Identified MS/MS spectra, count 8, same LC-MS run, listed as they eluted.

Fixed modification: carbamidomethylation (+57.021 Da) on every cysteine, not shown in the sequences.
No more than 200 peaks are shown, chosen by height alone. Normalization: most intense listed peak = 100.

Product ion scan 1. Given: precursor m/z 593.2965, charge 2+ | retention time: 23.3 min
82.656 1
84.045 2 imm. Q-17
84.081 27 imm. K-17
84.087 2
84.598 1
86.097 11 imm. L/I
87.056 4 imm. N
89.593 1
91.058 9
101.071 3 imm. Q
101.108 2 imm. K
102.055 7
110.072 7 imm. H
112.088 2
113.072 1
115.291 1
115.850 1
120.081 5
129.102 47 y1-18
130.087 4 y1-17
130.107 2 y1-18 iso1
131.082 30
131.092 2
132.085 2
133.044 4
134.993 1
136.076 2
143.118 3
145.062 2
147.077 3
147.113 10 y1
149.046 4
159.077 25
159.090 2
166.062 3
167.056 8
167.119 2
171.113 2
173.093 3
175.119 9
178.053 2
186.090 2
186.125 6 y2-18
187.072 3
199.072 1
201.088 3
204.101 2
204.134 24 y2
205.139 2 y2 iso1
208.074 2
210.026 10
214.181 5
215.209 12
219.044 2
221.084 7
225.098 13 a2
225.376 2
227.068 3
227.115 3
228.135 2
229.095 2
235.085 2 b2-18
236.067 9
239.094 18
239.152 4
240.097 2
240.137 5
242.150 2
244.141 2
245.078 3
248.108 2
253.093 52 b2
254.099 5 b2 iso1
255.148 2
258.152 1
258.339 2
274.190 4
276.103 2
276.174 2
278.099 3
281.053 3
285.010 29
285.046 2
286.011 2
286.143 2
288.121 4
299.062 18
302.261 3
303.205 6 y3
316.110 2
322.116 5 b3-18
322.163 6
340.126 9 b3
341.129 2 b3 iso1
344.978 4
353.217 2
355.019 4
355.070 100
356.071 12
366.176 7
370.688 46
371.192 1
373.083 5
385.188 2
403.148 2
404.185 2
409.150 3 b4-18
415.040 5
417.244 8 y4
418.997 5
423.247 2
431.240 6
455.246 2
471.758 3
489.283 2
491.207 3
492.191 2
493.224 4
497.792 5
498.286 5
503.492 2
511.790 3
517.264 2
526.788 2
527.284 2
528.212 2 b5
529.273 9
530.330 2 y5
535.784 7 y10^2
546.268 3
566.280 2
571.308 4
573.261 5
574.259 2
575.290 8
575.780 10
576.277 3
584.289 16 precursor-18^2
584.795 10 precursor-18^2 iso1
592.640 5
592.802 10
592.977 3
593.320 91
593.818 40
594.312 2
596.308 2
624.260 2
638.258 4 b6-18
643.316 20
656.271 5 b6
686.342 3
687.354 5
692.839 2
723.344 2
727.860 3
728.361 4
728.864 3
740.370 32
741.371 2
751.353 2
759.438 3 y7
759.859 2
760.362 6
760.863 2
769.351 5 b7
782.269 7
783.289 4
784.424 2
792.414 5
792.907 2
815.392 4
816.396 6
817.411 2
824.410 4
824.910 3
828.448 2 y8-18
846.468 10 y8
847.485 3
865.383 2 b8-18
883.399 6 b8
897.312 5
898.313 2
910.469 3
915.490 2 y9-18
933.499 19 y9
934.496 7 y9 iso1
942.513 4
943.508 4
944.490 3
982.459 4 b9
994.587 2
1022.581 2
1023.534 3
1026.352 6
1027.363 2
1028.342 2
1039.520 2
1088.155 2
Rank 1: DHSSTQINVGK
Est. probability: 0.99
Theoretical neutral mass: 1184.5786 Da
Mass error: -0.1 ppm
Bonds covered: 10 of 10
Order not shown by the fragments: none

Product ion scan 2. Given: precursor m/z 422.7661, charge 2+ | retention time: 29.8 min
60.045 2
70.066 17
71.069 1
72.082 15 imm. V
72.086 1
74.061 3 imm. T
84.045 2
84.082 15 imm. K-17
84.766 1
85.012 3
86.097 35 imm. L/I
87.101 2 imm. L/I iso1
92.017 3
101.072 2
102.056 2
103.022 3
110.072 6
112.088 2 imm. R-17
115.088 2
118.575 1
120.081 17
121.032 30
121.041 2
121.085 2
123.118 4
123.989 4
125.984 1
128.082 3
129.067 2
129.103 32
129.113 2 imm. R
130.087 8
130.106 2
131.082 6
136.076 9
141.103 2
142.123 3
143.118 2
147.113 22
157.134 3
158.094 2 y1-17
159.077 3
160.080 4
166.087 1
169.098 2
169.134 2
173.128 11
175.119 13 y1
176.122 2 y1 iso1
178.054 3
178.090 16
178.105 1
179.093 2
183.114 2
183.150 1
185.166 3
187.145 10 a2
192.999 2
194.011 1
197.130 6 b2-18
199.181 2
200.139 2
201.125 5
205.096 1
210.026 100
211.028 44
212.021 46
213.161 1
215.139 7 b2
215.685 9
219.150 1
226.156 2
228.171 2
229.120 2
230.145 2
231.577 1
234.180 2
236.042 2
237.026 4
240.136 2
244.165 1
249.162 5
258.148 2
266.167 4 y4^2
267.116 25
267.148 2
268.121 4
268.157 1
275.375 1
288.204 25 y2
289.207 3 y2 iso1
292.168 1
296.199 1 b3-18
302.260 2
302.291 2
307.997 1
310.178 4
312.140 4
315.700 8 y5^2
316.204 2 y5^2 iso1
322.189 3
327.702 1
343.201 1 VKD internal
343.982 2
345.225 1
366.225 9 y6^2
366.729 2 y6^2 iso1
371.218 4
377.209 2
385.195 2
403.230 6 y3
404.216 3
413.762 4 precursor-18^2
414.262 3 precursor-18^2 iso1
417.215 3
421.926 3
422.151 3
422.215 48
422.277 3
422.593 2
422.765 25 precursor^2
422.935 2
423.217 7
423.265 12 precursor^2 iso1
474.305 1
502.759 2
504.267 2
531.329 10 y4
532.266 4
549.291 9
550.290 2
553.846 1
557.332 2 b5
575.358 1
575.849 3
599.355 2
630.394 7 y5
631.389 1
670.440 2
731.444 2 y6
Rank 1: LTVKDLR
Est. probability: 0.99
Theoretical neutral mass: 843.5178 Da
Mass error: -0.2 ppm
Bonds covered: 6 of 6
Order not shown by the fragments: none

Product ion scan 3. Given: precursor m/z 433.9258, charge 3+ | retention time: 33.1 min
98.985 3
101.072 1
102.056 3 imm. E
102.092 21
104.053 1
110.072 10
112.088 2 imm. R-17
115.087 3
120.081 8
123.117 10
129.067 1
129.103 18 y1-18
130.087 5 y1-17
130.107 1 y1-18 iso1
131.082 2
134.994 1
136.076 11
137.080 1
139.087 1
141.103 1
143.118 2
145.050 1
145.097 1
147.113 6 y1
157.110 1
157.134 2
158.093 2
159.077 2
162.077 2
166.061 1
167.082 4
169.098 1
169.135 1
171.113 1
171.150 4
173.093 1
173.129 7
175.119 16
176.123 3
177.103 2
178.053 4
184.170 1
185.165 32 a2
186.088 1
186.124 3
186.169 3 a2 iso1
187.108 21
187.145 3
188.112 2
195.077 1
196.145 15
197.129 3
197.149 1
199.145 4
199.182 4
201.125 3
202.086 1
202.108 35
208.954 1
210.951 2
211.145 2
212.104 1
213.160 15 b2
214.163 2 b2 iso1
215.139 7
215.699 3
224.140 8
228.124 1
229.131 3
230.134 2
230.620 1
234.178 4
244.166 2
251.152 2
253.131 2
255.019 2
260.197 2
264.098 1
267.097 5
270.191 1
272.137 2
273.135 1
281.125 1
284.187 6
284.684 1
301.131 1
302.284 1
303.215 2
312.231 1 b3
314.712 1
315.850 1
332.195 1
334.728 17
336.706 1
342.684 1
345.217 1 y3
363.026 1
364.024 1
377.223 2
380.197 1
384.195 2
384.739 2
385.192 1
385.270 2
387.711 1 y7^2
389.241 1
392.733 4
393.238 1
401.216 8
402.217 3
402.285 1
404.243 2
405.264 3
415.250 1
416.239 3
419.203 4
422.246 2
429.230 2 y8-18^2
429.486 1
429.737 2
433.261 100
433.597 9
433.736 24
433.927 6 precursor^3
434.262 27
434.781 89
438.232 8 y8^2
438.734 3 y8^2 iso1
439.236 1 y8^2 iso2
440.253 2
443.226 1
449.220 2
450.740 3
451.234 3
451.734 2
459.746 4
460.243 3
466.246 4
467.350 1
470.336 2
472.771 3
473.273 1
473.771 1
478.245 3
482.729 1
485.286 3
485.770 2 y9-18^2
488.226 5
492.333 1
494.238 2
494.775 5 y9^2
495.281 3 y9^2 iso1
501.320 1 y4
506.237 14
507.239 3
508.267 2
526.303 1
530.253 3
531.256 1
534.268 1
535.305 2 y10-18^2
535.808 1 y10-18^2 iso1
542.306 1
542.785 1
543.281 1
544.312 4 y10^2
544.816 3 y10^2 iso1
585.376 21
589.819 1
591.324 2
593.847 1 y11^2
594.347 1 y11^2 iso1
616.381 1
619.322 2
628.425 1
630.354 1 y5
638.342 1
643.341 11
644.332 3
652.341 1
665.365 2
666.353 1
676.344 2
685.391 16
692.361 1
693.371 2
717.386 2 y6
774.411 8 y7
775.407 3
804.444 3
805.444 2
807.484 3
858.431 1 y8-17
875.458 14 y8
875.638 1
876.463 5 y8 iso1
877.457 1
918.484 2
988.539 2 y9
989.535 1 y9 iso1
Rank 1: IVVLTGSERPTK
Est. probability: 0.99
Theoretical neutral mass: 1298.7558 Da
Mass error: -0.2 ppm
Bonds covered: 10 of 11
Order not shown by the fragments: P10-T11

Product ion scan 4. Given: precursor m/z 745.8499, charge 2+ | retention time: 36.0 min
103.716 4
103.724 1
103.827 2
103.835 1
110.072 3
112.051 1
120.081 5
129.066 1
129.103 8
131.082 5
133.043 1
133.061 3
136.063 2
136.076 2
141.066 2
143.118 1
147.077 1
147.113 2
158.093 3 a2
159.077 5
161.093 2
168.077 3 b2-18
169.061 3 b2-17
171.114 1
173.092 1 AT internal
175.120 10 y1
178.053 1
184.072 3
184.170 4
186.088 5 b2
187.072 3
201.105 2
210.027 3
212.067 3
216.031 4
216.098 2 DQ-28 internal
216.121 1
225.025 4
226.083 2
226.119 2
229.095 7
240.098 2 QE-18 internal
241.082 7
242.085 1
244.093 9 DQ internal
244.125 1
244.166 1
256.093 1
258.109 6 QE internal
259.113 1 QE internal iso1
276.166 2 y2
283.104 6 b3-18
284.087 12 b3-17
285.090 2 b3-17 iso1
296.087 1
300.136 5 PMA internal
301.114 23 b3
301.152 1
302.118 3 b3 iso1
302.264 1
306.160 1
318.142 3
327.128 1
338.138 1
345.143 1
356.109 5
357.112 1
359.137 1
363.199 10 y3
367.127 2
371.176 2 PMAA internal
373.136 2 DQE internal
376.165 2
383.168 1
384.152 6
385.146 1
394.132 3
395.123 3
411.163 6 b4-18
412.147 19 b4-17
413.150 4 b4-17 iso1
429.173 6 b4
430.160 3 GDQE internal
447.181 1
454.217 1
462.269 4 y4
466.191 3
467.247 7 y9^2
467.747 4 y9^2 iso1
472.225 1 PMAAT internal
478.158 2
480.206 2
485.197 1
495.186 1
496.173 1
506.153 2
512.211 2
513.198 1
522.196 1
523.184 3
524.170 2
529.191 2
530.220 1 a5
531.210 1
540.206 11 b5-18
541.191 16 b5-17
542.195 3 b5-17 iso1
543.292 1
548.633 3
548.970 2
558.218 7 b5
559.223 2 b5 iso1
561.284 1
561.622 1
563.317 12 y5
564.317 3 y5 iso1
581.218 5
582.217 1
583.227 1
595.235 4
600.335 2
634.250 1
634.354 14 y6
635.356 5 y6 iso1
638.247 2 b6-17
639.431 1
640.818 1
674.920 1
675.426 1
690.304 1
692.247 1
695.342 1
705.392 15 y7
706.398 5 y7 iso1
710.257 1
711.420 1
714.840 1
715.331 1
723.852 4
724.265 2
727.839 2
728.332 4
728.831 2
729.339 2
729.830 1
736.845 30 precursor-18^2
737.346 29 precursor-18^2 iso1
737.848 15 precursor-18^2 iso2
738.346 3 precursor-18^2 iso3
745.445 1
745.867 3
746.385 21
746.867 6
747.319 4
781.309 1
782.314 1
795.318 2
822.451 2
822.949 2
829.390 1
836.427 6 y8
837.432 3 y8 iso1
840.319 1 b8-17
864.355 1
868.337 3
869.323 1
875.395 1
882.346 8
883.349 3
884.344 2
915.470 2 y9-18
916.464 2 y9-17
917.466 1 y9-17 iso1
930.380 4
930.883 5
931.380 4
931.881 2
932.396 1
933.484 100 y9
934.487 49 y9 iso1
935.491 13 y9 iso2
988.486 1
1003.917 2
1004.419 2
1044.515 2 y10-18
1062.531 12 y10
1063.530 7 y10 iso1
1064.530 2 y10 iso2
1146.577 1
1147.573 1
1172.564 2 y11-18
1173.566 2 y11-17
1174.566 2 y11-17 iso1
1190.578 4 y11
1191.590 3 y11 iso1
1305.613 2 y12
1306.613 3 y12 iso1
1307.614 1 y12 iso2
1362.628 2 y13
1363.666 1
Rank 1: QGDQEPMAATVSTR
Est. probability: 0.99
Theoretical neutral mass: 1489.6831 Da
Mass error: +1.4 ppm
Bonds covered: 13 of 13
Order not shown by the fragments: none

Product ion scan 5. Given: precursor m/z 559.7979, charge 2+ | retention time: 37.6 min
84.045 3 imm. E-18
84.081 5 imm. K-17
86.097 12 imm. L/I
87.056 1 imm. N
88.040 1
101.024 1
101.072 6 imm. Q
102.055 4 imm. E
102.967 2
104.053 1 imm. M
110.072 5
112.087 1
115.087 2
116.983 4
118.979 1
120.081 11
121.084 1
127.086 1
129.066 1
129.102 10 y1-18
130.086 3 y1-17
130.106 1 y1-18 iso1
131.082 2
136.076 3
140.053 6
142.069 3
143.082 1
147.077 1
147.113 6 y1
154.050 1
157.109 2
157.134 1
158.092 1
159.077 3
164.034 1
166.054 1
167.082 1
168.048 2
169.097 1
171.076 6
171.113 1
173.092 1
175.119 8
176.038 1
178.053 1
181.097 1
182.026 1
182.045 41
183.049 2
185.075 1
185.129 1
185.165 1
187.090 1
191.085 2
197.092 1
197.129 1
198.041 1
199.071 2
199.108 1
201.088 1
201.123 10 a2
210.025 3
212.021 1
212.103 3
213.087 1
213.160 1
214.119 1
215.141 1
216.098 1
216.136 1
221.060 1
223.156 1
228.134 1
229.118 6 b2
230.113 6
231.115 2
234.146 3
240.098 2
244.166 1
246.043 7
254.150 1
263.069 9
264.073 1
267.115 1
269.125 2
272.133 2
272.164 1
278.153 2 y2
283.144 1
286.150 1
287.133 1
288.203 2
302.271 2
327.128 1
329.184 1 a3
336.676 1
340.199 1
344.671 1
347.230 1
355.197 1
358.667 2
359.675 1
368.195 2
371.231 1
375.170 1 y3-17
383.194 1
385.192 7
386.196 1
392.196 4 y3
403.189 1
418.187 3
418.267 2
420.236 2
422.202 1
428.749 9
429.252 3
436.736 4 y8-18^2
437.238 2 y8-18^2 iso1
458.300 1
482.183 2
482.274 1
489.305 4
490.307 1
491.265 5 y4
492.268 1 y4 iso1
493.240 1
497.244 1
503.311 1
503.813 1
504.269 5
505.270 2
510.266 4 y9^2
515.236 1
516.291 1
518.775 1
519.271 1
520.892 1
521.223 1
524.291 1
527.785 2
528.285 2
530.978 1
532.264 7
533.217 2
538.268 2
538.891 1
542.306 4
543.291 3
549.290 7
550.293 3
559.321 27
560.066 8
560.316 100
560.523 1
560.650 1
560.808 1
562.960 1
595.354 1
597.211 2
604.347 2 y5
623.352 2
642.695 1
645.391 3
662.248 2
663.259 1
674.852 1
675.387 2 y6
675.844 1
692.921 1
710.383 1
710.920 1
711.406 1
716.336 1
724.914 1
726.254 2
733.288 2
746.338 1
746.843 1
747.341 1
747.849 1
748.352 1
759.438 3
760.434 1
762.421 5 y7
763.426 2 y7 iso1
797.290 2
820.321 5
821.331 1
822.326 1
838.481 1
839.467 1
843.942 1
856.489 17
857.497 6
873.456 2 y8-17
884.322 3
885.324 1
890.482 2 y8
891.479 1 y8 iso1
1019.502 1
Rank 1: VEQSAIVNMK
Est. probability: 0.99
Theoretical neutral mass: 1117.5801 Da
Mass error: +1.0 ppm
Bonds covered: 9 of 9
Order not shown by the fragments: none

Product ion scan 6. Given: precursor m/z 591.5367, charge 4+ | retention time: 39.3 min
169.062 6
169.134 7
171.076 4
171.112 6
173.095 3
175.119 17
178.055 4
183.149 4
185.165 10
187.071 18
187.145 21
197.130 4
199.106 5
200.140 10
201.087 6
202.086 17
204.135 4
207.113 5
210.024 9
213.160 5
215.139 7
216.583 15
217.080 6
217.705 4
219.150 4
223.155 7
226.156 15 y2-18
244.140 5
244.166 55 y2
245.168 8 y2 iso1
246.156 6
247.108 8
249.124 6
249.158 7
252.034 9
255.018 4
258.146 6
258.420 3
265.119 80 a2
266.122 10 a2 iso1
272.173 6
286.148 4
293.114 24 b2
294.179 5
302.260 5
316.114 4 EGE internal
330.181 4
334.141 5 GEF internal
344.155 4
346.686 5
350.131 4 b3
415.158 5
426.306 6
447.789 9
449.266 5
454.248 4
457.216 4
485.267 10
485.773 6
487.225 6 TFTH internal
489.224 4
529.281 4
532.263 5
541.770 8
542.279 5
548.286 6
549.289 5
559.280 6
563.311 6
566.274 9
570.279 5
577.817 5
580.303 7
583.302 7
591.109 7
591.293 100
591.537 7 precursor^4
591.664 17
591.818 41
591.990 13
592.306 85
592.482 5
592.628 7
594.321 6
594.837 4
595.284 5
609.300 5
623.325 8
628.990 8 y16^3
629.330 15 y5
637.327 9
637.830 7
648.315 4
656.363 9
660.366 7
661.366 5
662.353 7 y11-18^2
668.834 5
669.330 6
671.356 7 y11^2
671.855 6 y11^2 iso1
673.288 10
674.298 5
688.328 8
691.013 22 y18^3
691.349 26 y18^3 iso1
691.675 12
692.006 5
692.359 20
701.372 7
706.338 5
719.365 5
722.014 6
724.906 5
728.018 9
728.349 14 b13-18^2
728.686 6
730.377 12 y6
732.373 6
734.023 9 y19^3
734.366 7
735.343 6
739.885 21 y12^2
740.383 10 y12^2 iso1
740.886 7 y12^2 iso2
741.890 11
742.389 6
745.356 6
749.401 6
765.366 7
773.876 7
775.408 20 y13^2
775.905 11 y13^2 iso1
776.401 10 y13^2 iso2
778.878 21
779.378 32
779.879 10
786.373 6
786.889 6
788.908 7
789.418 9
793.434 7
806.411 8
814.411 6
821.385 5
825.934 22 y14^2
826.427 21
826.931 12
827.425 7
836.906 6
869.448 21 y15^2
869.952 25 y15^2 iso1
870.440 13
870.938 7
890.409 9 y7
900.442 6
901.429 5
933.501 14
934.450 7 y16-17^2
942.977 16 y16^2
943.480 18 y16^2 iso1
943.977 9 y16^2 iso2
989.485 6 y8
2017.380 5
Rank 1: YEGEFSTAHRPVVCTFTHPK
Est. probability: 0.99
Theoretical neutral mass: 2362.1165 Da
Mass error: +0.5 ppm
Bonds covered: 14 of 19
Order not shown by the fragments: R10-V12, F16-H18, P19-K20

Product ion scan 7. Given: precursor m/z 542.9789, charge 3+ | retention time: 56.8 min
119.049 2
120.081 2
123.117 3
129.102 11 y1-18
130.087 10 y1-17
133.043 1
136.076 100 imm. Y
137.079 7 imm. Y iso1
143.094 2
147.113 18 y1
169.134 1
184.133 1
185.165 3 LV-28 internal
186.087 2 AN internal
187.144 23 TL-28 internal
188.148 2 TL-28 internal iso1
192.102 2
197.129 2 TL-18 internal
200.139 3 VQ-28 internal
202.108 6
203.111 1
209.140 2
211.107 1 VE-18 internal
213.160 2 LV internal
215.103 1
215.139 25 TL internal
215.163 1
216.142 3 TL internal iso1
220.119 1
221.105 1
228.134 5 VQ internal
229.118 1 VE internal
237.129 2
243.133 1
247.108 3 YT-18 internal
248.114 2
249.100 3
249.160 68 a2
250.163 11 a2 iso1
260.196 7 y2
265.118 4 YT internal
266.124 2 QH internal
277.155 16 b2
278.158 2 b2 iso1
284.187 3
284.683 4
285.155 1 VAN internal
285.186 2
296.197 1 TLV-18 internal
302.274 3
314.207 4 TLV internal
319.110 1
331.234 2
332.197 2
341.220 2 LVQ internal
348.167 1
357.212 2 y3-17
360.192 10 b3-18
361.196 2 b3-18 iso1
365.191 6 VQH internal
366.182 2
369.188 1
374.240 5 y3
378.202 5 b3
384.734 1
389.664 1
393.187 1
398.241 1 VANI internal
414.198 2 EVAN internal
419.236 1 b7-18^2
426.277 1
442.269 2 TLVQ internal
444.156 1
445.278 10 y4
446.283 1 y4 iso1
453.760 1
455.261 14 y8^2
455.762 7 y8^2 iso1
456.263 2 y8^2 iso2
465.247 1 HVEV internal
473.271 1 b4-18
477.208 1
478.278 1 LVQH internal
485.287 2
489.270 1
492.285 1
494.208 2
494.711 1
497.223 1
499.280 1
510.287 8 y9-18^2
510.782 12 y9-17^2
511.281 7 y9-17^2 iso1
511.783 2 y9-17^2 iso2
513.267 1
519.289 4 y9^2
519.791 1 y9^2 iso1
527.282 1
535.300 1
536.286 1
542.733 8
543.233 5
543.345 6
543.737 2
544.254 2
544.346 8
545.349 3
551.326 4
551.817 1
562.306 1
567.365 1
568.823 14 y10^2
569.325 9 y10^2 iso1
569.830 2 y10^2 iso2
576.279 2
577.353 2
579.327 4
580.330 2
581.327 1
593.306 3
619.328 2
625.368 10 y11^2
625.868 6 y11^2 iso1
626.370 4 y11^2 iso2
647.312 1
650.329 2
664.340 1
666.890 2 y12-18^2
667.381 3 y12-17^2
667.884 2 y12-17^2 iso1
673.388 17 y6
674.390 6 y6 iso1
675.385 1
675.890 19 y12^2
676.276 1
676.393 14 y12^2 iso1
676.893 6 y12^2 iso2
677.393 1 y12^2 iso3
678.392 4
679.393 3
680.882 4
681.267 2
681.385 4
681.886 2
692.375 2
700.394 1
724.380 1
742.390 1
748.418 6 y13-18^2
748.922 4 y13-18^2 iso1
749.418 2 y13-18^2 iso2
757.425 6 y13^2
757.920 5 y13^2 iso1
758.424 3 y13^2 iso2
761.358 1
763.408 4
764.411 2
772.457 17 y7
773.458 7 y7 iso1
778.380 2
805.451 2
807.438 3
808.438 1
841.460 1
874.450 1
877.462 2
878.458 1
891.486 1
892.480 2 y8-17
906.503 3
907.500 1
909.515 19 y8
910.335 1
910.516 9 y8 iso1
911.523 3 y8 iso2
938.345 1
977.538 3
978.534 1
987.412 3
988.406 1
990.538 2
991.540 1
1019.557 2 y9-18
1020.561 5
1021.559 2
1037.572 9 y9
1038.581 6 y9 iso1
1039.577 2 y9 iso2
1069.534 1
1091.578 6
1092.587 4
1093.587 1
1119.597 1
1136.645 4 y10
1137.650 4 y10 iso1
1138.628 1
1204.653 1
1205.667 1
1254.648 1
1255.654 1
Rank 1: LYTLVQHVEVANIK
Est. probability: 0.99
Theoretical neutral mass: 1625.9141 Da
Mass error: +0.5 ppm
Bonds covered: 12 of 13
Order not shown by the fragments: E9-V10

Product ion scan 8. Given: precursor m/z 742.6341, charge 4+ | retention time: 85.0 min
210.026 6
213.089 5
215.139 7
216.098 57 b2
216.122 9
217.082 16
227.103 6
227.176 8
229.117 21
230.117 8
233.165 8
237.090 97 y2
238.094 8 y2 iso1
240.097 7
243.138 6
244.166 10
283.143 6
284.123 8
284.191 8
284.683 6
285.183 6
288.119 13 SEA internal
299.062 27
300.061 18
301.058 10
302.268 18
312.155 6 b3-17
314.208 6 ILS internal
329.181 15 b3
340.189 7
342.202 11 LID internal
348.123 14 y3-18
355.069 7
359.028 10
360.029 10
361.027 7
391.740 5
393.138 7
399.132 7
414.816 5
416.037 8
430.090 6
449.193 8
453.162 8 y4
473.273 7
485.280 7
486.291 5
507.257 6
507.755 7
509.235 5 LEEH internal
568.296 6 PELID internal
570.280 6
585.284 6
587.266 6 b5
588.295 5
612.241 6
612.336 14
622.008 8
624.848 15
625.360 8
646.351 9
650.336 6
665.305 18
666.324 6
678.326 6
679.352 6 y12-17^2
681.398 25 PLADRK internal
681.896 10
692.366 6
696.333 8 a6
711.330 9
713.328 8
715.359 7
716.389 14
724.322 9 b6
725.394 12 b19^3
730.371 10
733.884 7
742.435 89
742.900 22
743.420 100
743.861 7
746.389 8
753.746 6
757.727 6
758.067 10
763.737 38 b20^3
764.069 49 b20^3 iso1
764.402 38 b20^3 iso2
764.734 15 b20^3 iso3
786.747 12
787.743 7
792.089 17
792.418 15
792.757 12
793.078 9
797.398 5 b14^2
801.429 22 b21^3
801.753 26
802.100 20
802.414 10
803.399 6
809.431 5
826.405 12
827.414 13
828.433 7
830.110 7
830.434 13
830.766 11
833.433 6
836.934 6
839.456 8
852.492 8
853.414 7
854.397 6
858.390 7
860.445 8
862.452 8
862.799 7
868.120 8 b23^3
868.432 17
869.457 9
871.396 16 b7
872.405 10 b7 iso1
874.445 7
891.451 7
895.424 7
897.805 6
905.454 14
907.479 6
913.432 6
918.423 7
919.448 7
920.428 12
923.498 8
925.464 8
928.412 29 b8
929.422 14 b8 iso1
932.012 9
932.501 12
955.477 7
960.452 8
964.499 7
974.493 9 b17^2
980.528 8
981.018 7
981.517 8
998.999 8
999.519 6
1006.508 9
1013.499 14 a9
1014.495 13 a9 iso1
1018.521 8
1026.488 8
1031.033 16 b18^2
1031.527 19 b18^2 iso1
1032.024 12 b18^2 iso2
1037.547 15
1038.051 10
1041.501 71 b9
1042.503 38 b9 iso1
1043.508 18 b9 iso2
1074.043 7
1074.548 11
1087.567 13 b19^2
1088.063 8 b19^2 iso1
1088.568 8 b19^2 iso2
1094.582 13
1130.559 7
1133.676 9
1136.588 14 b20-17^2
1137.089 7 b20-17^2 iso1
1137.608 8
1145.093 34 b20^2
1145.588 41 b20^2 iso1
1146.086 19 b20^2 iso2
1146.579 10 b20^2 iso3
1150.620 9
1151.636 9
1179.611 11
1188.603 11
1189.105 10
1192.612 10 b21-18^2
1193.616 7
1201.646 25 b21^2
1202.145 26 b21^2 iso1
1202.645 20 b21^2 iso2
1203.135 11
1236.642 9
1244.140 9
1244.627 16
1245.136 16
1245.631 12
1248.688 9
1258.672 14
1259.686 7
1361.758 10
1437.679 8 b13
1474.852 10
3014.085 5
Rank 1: SQLEEHFGIPLADRKPELIDILSEAM[+15.9949]
Est. probability: 0.99
Theoretical neutral mass: 2966.5059 Da
Mass error: +0.5 ppm
Bonds covered: 17 of 25
Order not shown by the fragments: S1-Q2, P10-D13, K15-E17, A25-M26

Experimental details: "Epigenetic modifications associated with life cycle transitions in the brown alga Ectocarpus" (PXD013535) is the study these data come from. The sample under study is from Ectocarpus siliculosus. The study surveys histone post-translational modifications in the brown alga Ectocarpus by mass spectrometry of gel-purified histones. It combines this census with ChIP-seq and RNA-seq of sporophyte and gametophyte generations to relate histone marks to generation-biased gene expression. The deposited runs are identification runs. Experimental condition: strain: Ec32; material: histones from isolated nuclei; extract: acid-extracted histones, SDS-PAGE gel band, protease digest. enzyme=trypsin. Instrument = Q Exactive HF-X; fragmentation = HCD.